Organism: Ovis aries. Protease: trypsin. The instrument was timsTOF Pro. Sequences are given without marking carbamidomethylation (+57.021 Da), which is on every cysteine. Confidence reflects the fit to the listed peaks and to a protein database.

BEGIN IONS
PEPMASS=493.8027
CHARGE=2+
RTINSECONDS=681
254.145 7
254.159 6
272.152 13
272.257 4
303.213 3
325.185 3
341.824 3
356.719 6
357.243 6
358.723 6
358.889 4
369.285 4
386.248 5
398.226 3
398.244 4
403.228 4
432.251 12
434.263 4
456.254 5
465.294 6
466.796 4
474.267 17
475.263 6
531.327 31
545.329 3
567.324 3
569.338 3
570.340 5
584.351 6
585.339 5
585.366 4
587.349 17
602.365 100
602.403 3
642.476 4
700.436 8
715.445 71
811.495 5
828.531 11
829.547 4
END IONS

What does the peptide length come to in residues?
It has 9 residues.

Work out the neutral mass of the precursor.
The neutral mass is 985.591 Da, from (m/z − 1.00728) × 2.

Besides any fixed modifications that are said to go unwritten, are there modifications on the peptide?
No, nothing to report.

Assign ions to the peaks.
303.213 [y2+ +RK] | 432.251 [y3+ +E] | 531.327 [y4+ +V] | 602.365 [y5+ +A] | 715.445 [y6+ +L] | 828.531 [y7+ +L] | 465.294 [y8++ +T] | 584.351 [y5-H2O+] | 585.339 [y5-NH3+] | 811.495 [y7-NH3+] | 254.145 [b3-H2O+] | 456.254 [int AVER]

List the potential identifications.
GTLLAVERK (confidence 0.99)

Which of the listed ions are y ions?
y2, y3, y4, y5, y6, y7 and y8.

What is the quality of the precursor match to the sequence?
Referenced to the computed m/z of 493.8033, the error is -1.2 ppm.